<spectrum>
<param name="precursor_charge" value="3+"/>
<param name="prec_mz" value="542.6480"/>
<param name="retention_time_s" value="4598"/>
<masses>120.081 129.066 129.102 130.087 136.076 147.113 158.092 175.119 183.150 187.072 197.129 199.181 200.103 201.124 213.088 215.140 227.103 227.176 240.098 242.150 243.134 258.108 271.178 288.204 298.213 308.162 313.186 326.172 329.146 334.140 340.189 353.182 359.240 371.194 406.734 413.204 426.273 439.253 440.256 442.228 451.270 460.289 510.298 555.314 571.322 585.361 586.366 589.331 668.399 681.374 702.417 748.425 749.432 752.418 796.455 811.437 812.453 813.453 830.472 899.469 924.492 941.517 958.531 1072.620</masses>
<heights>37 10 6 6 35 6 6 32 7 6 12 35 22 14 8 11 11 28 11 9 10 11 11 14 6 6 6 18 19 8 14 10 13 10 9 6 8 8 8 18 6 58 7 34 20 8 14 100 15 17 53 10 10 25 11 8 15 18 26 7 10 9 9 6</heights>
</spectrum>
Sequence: LLAQELQQLETALR
Reliability: 0.99
Mods: none | Formula: C71H124N20O23 | Theoretical neutral mass: 1624.9148 Da | Error: +4.5 ppm | Explained intensity: 63% | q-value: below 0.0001 | Precursor neutral mass: 1624.922 Da | Order not fixed by the main ion series: none
Assignments: {"175.119": "y1", "288.204": "y2", "359.240": "y3", "460.289": "y4", "589.331": "y5", "702.417": "y6", "830.472": "y7", "958.531": "y8", "227.176": "b2", "298.213": "b3", "426.273": "b4", "555.314": "b5", "668.399": "b6", "796.455": "b7", "158.092": "y1-NH3", "271.178": "y2-NH3", "571.322": "y5-H2O", "813.453": "y7-NH3", "406.734": "y7-H2O(2+)", "199.181": "a2", "200.103": "int AQ", "215.140": "int EL-CO", "240.098": "int QE-H2O", "242.150": "int LQ", "243.134": "int EL", "258.108": "int QE", "313.186": "int LAQ", "329.146": "int AQE", "353.182": "int QEL-H2O", "371.194": "int QEL", "442.228": "int LAQE"}

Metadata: The peptides result from digestion with trypsin. Fragmentation | HCD.